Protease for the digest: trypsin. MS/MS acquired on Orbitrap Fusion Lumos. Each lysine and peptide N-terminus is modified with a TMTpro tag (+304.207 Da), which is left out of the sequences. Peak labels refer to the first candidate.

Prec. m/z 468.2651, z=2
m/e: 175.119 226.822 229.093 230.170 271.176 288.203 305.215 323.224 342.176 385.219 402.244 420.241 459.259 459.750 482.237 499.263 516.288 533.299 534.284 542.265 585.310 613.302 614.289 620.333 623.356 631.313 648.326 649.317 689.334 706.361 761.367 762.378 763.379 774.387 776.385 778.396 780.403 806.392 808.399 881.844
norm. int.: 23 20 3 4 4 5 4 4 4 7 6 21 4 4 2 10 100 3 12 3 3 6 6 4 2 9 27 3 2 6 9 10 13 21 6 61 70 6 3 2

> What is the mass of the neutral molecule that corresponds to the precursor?
Taking the proton mass 1.00728 off the m/z and then multiplying by 2 gives 934.516 Da.

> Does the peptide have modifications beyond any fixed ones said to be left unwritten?
No modifications to list.

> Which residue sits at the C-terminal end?
That is arginine (R).

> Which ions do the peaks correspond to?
[(175.119, "y(1) +R"), (288.203, "y(2) +L"), (402.244, "y(4) +GG"), (516.288, "y(6) +GG"), (420.241, "b(1) +D"), (534.284, "b(3) +GG"), (648.326, "b(5) +GG"), (271.176, "y(2)-NH3"), (385.219, "y(4)-NH3"), (499.263, "y(6)-NH3"), (620.333, "a(5)"), (459.750, "precursor-NH3(2+)"), (229.093, "internal GGGG"), (305.215, "intact tag")]

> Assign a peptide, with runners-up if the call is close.
DGGGGLR
ID confidence: 98%

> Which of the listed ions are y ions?
y1, y2, y4 and y6.

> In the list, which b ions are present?
b1, b3 and b5.

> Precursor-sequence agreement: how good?
Against the calculated m/z of 468.2651, the error is 0.0 ppm.

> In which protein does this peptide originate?
Alpha-2-macroglobulin (AZI86_08070, A0A150WT03), residues 1158 to 1164.